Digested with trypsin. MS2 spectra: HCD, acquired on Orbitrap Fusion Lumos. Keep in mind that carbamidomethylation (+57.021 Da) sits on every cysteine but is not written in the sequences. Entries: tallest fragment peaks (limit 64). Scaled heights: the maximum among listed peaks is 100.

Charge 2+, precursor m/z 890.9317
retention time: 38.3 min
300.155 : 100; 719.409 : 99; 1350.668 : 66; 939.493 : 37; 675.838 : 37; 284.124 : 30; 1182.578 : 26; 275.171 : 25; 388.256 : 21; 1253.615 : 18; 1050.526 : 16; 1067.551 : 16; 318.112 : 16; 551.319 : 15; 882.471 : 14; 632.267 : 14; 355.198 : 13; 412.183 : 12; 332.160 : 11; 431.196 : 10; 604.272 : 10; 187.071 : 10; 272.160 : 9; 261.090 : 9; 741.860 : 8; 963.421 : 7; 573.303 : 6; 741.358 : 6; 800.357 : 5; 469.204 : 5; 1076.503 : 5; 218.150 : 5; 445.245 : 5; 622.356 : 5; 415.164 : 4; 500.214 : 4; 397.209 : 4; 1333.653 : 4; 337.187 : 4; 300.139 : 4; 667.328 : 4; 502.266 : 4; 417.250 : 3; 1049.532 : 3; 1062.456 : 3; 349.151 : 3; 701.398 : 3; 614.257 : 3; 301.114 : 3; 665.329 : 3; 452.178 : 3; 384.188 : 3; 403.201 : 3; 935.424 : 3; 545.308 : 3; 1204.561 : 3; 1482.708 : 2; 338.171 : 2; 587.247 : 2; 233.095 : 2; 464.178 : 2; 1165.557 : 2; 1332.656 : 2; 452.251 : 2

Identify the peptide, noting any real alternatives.
LGEMPADQGYPAYLGAK 99%

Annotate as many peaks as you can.
y2 at 218.150; y3 at 275.171; y4 at 388.256; y5 at 551.319; y6 at 622.356; y7 at 719.409; y8 at 882.471; y9 at 939.493; y10 at 1067.551; y11 at 1182.578; y12 at 1253.615; y13 at 1350.668; y13++ at 675.838; y14++ at 741.358; b3 at 300.155; b4 at 431.196; b10 at 1062.456; y10-NH3 at 1050.526; y11-NH3 at 1165.557; y13-H2O at 1332.656; y13-NH3 at 1333.653; y13-NH3++ at 667.328; a3 at 272.160; a4 at 403.201; internal-GE at 187.071; internal-EM-CO at 233.095; internal-EM at 261.090; internal-PAD at 284.124; internal-MPA at 300.139; internal-DQG at 301.114; internal-GEM at 318.112; internal-YPA at 332.160; internal-QGY at 349.151; internal-PADQ at 412.183; internal-GEMP at 415.164; internal-PAYL at 445.245; internal-DQGY at 464.178; internal-PADQG at 469.204; internal-PAYLG at 502.266; internal-PAYLGA at 573.303; internal-PADQGY at 632.267; y14++ M+1 at 741.860